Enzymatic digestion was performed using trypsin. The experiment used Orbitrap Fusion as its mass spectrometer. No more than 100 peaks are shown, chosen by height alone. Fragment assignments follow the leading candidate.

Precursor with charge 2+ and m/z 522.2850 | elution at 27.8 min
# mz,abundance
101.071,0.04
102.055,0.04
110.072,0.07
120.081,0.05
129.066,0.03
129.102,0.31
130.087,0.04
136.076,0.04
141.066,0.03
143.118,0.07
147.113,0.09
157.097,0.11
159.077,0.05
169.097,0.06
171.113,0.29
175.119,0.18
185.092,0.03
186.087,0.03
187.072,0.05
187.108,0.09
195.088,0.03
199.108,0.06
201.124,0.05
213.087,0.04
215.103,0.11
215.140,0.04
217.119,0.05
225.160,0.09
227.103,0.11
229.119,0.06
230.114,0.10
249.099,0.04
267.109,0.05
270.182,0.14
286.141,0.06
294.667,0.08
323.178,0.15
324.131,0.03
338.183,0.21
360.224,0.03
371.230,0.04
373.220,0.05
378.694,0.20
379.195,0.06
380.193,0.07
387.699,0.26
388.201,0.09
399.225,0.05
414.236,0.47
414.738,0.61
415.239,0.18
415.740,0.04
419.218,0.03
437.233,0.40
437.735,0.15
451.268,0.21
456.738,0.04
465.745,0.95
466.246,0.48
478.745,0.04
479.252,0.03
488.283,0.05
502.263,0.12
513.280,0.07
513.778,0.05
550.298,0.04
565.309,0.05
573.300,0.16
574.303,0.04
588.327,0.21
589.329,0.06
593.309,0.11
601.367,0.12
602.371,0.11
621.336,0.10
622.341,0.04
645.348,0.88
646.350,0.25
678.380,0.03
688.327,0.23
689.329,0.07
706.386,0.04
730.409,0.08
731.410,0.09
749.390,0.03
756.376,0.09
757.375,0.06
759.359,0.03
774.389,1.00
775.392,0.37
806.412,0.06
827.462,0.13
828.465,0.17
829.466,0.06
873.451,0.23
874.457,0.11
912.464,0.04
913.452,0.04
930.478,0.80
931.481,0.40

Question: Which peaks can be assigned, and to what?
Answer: y1 +R at 175.12, y2 +Y at 338.18, y3 +I at 451.27, y4 +H at 588.33, y4 2+ at 294.67, y5 +G at 645.35, y5 2+ at 323.18, y6 +E at 774.39, y6 2+ at 387.70, y7 2+ +V at 437.23, y8 +G at 930.48, y8 2+ at 465.75, b2 +IG at 171.11, b3 +V at 270.18, b4 +E at 399.23, b6 +GH at 593.31, b7 +I at 706.39, y6-H2O at 756.38, y6-H2O 2+ at 378.69, y8-H2O at 912.46, y8-NH3 at 913.45, y8-H2O 2+ at 456.74, a2 at 143.12, a4 at 371.23, a6 at 565.31, precursor-H2O 2+ at 513.28, int GV-CO at 129.10, int GV at 157.10, int EG-CO at 159.08, int EG at 187.07, int GH at 195.09, int VE-CO at 201.12, int VE at 229.12, int GVE at 286.14, int EGH at 324.13, Imm-E at 102.06, Imm-H at 110.07, Imm-Y at 136.08, y6-H2O 2+ iso1 at 379.20, y6 2+ iso1 at 388.20, y7 2+ iso1 at 437.74, y8 2+ iso1 at 466.25, precursor-H2O 2+ iso1 at 513.78, y4 iso1 at 589.33, y5 iso1 at 646.35, y6-H2O iso1 at 757.38, y6 iso1 at 775.39, y8 iso1 at 931.48

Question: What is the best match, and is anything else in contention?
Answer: IGVEGHIYR (confidence 99%)

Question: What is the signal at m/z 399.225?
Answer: m/z 399.225 is assigned as b4, that is, the first 4 residues (IGVE), charge 1+.